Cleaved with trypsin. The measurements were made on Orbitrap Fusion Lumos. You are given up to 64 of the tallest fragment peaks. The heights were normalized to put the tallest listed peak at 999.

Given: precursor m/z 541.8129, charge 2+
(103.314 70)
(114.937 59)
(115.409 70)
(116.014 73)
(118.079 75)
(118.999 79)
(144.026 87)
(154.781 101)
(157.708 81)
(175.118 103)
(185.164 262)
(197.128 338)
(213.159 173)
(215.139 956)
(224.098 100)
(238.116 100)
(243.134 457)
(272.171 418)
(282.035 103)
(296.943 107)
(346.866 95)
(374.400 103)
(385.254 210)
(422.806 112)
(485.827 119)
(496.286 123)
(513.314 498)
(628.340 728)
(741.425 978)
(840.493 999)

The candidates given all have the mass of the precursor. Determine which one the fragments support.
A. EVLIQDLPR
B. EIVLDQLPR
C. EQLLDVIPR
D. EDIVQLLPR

Candidate B: EIVLDQLPR.

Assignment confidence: 99%
What each peak is:
175.118  y1
185.164  int. IV-CO
213.159  int. IV
215.139  a2
243.134  b2
272.171  y2
385.254  y3
496.286  y4-NH3
513.314  y4
628.340  y5
741.425  y6
840.493  y7